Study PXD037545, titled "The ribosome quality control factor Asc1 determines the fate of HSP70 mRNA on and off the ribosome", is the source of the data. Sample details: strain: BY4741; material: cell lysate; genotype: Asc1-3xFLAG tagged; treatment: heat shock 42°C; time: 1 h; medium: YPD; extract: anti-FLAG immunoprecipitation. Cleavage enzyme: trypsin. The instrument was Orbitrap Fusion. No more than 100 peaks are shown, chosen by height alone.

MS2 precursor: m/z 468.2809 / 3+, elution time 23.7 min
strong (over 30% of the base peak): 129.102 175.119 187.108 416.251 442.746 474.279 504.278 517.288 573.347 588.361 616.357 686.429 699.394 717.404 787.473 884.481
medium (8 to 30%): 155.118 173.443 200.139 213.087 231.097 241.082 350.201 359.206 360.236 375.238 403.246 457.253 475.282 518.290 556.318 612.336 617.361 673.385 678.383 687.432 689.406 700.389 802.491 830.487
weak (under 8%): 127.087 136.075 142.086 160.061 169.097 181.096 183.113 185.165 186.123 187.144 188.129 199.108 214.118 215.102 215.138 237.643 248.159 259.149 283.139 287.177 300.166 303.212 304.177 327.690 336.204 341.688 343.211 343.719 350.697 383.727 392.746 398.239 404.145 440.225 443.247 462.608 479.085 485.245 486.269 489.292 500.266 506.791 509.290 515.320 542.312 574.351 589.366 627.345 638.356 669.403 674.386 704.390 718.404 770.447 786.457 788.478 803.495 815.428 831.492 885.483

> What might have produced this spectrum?
1. RFVNVTLVNGKR - 0.99

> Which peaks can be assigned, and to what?
y1 175.119, y2 303.212, y3 360.236, y4 474.279, y4++ 237.643, y5 573.347, y5++ 287.177, y6 686.429, y6++ 343.719, y7 787.473, b2 304.177, b3 403.246, b4 517.288, b4++ 259.149, b5 616.357, b6 717.404, b6++ 359.206, b7 830.487, y3-NH3 343.211, y4-NH3 457.253, y5-NH3 556.318, y6-NH3 669.403, y7-NH3 770.447, b4-NH3 500.266, b5-NH3++ 300.166, b6-H2O 699.394, b6-H2O++ 350.201, b6-NH3++ 350.697, a4 489.292, a5 588.361, a6 689.406, a7 802.491, precursor-NH3+++ 462.608, internal GK 186.123, internal TL-CO 187.144, internal VN 214.118, internal TL 215.138, y4 isotope 475.282, b4 isotope 518.290, y5 isotope 574.351, a5 isotope 589.366, b5 isotope 617.361, y6 isotope 687.432, b6 isotope 718.404, y7 isotope 788.478, a7 isotope 803.495, b7 isotope 831.492

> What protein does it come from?
Small ribosomal subunit protein eS30A (RPS30A, P0CX33), residues 43 to 54.

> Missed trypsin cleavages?
Count: 2. Location: after R1 and K11.